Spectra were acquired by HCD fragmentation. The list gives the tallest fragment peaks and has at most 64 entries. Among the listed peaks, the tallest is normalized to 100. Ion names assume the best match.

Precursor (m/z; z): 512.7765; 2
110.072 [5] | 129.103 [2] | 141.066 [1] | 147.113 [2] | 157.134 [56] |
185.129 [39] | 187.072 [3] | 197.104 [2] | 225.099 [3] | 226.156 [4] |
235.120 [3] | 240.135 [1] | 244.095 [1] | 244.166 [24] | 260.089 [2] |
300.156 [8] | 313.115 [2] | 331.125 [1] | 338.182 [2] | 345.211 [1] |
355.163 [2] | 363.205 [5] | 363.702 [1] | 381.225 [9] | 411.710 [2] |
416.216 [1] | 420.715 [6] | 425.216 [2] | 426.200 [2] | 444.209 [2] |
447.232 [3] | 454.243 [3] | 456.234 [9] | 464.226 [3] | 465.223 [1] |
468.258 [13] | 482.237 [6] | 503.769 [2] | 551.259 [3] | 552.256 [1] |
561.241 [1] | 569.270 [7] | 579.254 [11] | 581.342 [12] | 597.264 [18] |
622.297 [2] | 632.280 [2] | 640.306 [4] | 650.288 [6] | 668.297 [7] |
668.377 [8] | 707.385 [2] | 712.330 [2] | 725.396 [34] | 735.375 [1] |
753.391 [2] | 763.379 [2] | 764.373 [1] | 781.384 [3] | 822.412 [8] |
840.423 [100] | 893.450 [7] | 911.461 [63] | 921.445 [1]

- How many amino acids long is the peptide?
  Number of residues: 10.

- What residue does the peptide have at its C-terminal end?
  Lysine (K)

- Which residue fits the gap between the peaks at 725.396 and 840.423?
  Difference 115.027, in line with aspartate (D) (residue mass 115.027).

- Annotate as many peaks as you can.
  - y1, 147.113
- y2, 244.166
- y3, 381.225
- y4, 468.258
- y5, 581.342
- y6, 668.377
- y7, 725.396
- y7++, 363.205
- y8, 840.423
- y8++, 420.715
- y9, 911.461
- y9++, 456.234
- b2, 185.129
- b3, 300.156
- b5, 444.209
- b8, 781.384
- y1-H2O, 129.103
- y2-H2O, 226.156
- y7-H2O, 707.385
- y8-H2O, 822.412
- y8-H2O++, 411.710
- y9-H2O, 893.450
- y9-H2O++, 447.232
- b5-H2O, 426.200
- b8-H2O, 763.379
- a2, 157.134
- a5, 416.216
- a8, 753.391
- precursor-H2O++, 503.769
- internal AD, 187.072
- internal SH-CO, 197.104
- internal SH, 225.099
- internal HP, 235.120
- internal ADG, 244.095
- internal DGS, 260.089
- internal ADGS, 331.125
- internal LSH, 338.182
- internal SLSH, 425.216
- immonium H, 110.072

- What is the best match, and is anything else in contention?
  1) IADGSLSHPK	near certain

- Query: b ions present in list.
  b2, b3, b5 and b8.

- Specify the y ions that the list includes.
  y1, y2, y3, y4, y5, y6, y7, y8 and y9.

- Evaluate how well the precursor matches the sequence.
  By calculation the m/z is 512.7747, which means an error of +3.5 ppm.